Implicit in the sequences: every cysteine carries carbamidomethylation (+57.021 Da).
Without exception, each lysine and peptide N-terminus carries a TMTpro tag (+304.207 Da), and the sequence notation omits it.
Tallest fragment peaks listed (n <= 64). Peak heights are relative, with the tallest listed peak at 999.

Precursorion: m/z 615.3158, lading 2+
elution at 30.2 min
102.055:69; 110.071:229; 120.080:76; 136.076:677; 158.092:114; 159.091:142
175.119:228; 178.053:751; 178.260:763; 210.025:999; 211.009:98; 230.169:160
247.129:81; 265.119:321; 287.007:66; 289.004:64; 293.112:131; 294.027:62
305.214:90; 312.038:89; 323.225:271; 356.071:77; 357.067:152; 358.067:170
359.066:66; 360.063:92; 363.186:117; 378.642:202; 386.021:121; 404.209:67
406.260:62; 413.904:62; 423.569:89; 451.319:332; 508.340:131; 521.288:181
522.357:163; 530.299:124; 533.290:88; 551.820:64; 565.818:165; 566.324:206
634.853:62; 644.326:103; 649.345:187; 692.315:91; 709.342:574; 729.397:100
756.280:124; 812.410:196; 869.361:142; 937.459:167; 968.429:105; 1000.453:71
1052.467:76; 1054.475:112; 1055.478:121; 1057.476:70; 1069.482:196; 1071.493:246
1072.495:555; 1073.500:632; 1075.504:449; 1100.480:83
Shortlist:
#1 TDQYWGR | 0.90
PTMs: only the fixed ones | Elemental formula: C49[13C]7H81N13[15N]2O16 | Calculated mass: 1228.6161 Da | Mass error: +0.7 ppm | Bond coverage: 5 of 6 | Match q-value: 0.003 | Taxon: Mus musculus | Observed mass: 1228.617 Da | Order taken from the database: W5-G6
Annotated peaks:
136.076	imm Y
158.092	y1-NH3
159.091	imm W
175.119	y1
305.214	cleaved tag
406.260	b1
521.288	b2
649.345	b3
692.315	y5-NH3
709.342	y5
812.410	b4

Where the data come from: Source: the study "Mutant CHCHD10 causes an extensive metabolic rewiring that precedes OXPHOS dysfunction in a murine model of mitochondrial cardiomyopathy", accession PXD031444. In terms of species, the sample is from Mus musculus. Sample details: material: heart. Cleaved with trypsin. MS/MS on Orbitrap Fusion Lumos, fragmentation by HCD.